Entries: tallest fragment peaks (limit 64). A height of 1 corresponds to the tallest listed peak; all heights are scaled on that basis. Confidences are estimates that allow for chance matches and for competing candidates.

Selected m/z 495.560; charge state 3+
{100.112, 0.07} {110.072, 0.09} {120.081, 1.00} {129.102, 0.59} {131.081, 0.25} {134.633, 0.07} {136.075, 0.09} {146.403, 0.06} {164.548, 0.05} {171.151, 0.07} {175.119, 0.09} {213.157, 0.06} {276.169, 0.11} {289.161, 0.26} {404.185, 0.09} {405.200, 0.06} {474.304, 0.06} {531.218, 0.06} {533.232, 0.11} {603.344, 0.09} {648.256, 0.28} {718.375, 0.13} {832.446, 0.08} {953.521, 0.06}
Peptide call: FKVGEEFDEDNR
Confidence in the match: 99%
Runners-up: -
Mods: none | Molecular formula: C64H93N17O24 | Explained intensity: 50% | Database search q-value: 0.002 | Neutral mass: 1483.658 Da | Residues whose order the peaks leave open: F1-K2, V3-F7
Ions assigned: 120.081: immonium F, 648.256: y5, 289.161: y2, 276.169: b2, 533.232: y4, 175.119: y1, 404.185: y3

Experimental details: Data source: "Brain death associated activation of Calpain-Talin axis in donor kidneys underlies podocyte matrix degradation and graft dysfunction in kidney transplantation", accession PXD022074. organism=Homo sapiens. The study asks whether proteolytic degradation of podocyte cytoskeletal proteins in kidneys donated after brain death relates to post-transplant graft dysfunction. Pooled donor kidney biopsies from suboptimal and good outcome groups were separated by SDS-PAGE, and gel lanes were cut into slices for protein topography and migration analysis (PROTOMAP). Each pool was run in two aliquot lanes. Recorded for this sample: run type: fraction series; material: kidney cortex biopsy, pooled; fraction: gel slice 22. The peptides result from digestion with trypsin. Instrument | Q Exactive HF.